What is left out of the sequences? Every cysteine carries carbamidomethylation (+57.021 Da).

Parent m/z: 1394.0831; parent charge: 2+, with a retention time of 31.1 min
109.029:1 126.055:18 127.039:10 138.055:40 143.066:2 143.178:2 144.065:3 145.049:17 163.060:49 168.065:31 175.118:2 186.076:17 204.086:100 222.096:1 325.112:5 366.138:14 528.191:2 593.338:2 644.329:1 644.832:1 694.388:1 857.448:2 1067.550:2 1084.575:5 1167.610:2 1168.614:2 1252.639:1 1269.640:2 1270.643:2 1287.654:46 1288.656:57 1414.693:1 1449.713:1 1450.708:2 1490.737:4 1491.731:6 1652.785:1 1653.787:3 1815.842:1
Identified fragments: y1 +R = 175.12 | y5 = 593.34 | y6 +T = 694.39 | y7 +Y = 857.45 | ox HexNAc fragment = 138.06 | ox HexNAc fragment = 144.07 | ox HexNAc-2H2O = 168.07 | ox HexNAc-H2O = 186.08 | ox HexNAc = 204.09 | ox HexHexNAc = 366.14 | ox Hex2HexNAc = 528.19 | Y1 2+ = 644.33 | Y0 = 1084.58 | Y1 = 1287.65 | Y2 = 1490.74 | Y3 = 1652.79 | Y1 2+ isotope = 644.83 | Y1 isotope = 1288.66 | Y2 isotope = 1491.73
Candidate sequences: {"LN[Glycan:HexNAc2Hex8]YTGTFIR": "very likely"}
Chemical formula: C114H183N15O64 | Error: -0.4 ppm | Matched intensity: 73% | Neutral mass: 2786.152 Da

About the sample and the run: The sample material stems from Prorocentrum donghaiense. Protease: trypsin. Measured on Q Exactive HF (HCD).